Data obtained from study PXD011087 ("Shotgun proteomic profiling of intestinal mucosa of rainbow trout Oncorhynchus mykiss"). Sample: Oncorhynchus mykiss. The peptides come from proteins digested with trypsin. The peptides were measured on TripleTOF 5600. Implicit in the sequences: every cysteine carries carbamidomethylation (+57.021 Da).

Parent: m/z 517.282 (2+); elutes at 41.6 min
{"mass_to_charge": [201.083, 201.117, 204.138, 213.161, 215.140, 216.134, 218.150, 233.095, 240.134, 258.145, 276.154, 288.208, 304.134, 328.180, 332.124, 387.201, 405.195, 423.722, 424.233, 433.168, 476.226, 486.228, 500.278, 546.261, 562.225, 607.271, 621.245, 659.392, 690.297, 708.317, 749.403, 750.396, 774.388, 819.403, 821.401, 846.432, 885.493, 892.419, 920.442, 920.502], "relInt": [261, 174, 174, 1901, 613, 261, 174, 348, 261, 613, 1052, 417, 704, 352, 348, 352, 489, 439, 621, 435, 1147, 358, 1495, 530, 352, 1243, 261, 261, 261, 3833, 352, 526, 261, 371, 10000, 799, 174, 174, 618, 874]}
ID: IVITMAEEK
ID confidence: high, 99%
PTMs: none
Formula: C45H80N10O15S
Calculated monoisotopic mass: 1032.5525 Da
Share of listed intensity explained: 66%
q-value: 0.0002
Measured neutral mass: 1032.549 Da
Order not shown by the fragments: I1-V2, E8-K9
Ions assigned: 201.083 -> AE internal, 213.161 -> b2, 215.140 -> IT internal, 233.095 -> TM internal, 258.145 -> y2-H2O, 276.154 -> y2, 332.124 -> MAE internal, 405.195 -> y3, 433.168 -> TMAE internal, 476.226 -> y4, 607.271 -> y5, 708.317 -> y6, 821.401 -> y7